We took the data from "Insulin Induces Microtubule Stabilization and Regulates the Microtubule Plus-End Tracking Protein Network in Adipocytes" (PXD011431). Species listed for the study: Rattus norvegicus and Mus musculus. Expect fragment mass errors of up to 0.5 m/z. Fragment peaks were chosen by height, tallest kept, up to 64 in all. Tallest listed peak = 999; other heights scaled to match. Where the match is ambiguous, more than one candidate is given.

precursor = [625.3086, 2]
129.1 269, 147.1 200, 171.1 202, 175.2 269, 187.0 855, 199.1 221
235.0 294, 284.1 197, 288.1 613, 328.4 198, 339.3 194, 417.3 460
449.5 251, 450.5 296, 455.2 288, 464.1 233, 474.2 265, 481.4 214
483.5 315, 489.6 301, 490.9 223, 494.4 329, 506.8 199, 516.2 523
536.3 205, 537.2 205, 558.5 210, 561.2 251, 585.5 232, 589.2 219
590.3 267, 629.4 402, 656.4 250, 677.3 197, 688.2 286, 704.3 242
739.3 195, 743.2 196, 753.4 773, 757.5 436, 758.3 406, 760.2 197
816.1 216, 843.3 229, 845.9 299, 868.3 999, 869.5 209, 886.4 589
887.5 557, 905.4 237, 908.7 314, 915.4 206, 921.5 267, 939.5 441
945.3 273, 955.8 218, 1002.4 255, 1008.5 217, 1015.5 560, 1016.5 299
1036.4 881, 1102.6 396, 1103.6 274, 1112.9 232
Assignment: M[+15.9949]SEEQLVELR
Reliability: confident
Could also be: none found
Mods: oxidation on M1
Theoretical neutral mass: 1248.6020 Da
Error: +0.5 ppm
Cleavages seen: 9 of 9
Measured neutral mass: 1248.603 Da
Residues whose order the peaks leave open: none
Annotated peaks:
129.1 269 unassigned, 147.1 200 unassigned, 171.1 202 unassigned, 175.2 269 y1, 187.0 855 unassigned, 199.1 221 unassigned
235.0 294 b2, 284.1 197 unassigned, 288.1 613 y2, 328.4 198 unassigned, 339.3 194 unassigned, 417.3 460 y3
449.5 251 unassigned, 450.5 296 unassigned, 455.2 288 unassigned, 464.1 233 unassigned, 474.2 265 unassigned, 481.4 214 unassigned
483.5 315 unassigned, 489.6 301 unassigned, 490.9 223 unassigned, 494.4 329 unassigned, 506.8 199 unassigned, 516.2 523 y4
536.3 205 unassigned, 537.2 205 unassigned, 558.5 210 unassigned, 561.2 251 unassigned, 585.5 232 unassigned, 589.2 219 unassigned
590.3 267 unassigned, 629.4 402 y5, 656.4 250 unassigned, 677.3 197 unassigned, 688.2 286 unassigned, 704.3 242 unassigned
739.3 195 unassigned, 743.2 196 unassigned, 753.4 773 unassigned, 757.5 436 y6, 758.3 406 unassigned, 760.2 197 unassigned
816.1 216 unassigned, 843.3 229 unassigned, 845.9 299 unassigned, 868.3 999 unassigned, 869.5 209 unassigned, 886.4 589 y7
887.5 557 unassigned, 905.4 237 unassigned, 908.7 314 unassigned, 915.4 206 unassigned, 921.5 267 unassigned, 939.5 441 unassigned
945.3 273 b8-NH3, 955.8 218 unassigned, 1002.4 255 unassigned, 1008.5 217 unassigned, 1015.5 560 y8, 1016.5 299 y8 isotope
1036.4 881 unassigned, 1102.6 396 y9, 1103.6 274 y9 isotope, 1112.9 232 unassigned